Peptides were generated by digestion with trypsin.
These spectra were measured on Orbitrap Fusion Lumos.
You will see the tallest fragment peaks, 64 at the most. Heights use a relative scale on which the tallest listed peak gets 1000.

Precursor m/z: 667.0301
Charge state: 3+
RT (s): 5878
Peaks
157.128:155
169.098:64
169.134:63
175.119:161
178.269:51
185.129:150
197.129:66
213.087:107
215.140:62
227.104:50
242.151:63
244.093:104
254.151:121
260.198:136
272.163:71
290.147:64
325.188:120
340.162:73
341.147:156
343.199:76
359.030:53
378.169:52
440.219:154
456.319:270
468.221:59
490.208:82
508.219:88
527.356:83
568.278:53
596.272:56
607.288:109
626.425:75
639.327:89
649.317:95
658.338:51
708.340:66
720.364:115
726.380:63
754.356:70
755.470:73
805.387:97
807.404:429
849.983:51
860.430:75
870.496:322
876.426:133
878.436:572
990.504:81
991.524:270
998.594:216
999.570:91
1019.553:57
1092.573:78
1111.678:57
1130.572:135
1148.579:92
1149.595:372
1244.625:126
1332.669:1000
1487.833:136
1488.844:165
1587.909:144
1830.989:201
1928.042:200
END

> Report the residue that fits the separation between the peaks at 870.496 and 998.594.
The gap is 128.098, which matches lysine (K), residue mass 128.095.

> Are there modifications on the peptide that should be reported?
No.

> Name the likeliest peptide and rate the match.
APDQVTEFLKDEVAPVLK (very strong)

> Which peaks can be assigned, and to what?
169.098: b2; 260.198: y2; 341.147: int. PDQ; 378.169: int. TEF; 440.219: int. PDQV; 456.319: y4; 527.356: y5; 626.425: y6; 755.470: y7; 870.496: y8; 998.594: y9; 1111.678: y10; 1244.625: b11; 1488.844: y13; 1587.909: y14; 1830.989: y16; 1928.042: y17

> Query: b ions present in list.
b2 and b11.